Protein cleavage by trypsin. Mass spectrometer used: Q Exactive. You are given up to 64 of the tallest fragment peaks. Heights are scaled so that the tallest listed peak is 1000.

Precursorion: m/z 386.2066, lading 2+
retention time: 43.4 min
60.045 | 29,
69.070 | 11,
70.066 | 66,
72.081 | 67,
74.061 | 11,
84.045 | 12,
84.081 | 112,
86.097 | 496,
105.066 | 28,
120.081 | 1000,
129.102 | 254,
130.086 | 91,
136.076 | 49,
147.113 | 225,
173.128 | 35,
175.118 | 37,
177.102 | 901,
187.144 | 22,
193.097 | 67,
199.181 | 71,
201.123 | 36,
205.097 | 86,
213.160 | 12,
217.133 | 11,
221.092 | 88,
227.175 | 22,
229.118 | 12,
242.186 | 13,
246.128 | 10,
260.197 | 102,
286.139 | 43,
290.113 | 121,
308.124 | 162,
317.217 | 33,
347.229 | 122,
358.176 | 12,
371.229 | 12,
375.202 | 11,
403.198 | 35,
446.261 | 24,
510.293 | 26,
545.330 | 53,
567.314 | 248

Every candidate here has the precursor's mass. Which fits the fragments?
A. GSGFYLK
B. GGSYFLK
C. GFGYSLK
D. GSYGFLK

GFGYSLK, labeled C. b and y ion matches: 2 for A, 2 for B, 6 for C and 3 for D.

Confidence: 99%
Ion assignments: 60.045 S immonium; 84.081 K-NH3 immonium; 86.097 L/I immonium; 120.081 F immonium; 129.102 y1-H2O+; 130.086 y1-NH3+; 136.076 Y immonium; 147.113 y1+; 173.128 int(SL-CO); 177.102 a2+; 193.097 int(GY-CO); 201.123 int(SL); 205.097 b2+; 221.092 int(GY); 242.186 y2-H2O+; 260.197 y2+; 290.113 int(GYS-H2O); 308.124 int(GYS); 347.229 y3+; 510.293 y4+; 567.314 y5+